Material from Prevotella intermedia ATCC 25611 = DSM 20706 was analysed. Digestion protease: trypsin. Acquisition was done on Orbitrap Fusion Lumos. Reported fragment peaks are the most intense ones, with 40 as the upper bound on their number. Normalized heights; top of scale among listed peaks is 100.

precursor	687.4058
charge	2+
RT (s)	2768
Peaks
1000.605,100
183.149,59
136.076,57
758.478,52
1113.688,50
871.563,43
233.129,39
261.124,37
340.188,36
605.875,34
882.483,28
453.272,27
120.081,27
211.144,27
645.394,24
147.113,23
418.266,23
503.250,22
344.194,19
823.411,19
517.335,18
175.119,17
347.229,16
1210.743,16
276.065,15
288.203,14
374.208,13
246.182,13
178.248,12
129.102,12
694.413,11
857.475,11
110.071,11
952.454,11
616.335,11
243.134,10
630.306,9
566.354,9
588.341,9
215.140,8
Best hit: YPIELLQVATVK
Match confidence: tentative
Also possible: YPLELLQVATVK [tentative]
Neutral mass: 1372.797 Da
Assignments (first sequence): 1000.605 [y9]; 183.149 [int(PI-CO)]; 136.076 [immonium Y]; 758.478 [y7]; 1113.688 [y10]; 871.563 [y8]; 233.129 [a2]; 261.124 [b2]; 340.188 [int(PIE)]; 605.875 [y11 2+]; 453.272 [int(PIEL)]; 211.144 [int(PI)]; 645.394 [y6]; 147.113 [y1]; 418.266 [y4]; 503.250 [b4]; 517.335 [y5]; 347.229 [y3]; 1210.743 [y11]; 374.208 [b3]; 246.182 [y2]; 129.102 [y1-H2O]; 694.413 [int(PIELLQ)]; 857.475 [b7]; 616.335 [b5]; 243.134 [int(IE)]; 566.354 [int(PIELL)]; 588.341 [a5]; 215.140 [int(IE-CO)]